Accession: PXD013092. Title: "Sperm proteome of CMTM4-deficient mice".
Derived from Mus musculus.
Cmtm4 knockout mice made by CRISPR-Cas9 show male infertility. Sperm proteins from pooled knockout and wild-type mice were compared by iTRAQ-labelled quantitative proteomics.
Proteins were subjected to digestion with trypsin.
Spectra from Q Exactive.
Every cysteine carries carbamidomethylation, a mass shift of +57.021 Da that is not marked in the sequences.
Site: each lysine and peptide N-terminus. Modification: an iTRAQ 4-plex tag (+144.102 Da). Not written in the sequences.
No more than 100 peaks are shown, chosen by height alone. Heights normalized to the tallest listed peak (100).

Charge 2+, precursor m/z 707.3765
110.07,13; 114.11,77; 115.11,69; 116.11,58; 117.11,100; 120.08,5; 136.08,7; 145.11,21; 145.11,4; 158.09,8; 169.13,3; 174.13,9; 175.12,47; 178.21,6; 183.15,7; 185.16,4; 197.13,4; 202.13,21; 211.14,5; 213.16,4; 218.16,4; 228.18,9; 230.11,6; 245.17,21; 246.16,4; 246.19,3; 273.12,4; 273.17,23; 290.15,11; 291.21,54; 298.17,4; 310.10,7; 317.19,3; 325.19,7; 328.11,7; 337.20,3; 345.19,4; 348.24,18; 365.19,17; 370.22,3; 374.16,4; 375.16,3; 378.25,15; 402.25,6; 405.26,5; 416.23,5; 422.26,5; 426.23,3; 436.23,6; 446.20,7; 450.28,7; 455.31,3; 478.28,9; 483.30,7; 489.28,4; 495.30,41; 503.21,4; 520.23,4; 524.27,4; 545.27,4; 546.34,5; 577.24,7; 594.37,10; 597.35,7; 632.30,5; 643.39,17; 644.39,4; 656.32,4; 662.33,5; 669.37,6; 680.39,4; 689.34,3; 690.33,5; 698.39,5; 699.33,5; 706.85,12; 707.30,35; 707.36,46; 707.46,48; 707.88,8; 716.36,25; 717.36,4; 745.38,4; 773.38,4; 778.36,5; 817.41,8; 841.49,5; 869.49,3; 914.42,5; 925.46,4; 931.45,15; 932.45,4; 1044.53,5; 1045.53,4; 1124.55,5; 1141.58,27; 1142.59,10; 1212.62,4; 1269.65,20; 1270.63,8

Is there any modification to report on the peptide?
No modification to report.

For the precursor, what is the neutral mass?
M = (m/z − 1.00728) × 2 = 1412.738 Da.

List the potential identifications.
GAPLNTPVTEDR - 0.99

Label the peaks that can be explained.
114.11: reporter | 115.11: reporter | 116.11: reporter | 117.11: reporter | 145.11: tag ion | 158.09: y1-NH3 | 174.13: a1 | 175.12: y1 | 202.13: b1 | 245.17: a2 | 273.12: y2-NH3 | 273.17: b2 | 290.15: y2 | 298.17: TPV internal | 325.19: PLN internal | 370.22: b3 | 426.23: PLNT internal | 455.31: a4 | 483.30: b4 | 503.21: y4-NH3 | 520.23: y4 | 597.35: b5 | 680.39: b6-H2O | 698.39: b6 | 699.33: y6-NH3 | 716.36: y6 | 717.36: y6 M+1 | 817.41: y7 | 914.42: y8-NH3 | 931.45: y8 | 932.45: y8 M+1 | 1044.53: y9 | 1045.53: y9 M+1 | 1124.55: y10-NH3 | 1141.58: y10 | 1142.59: y10 M+1 | 1212.62: y11

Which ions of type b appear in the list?
b1, b2, b3, b4, b5 and b6.

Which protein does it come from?
Electron transfer flavoprotein-ubiquinone oxidoreductase, mitochondrial (Etfdh, Q921G7), residues 134 to 145.

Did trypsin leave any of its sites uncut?
Missed sites: 0.

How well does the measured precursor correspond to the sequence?
The expected m/z is 707.3763, making the error +0.2 ppm.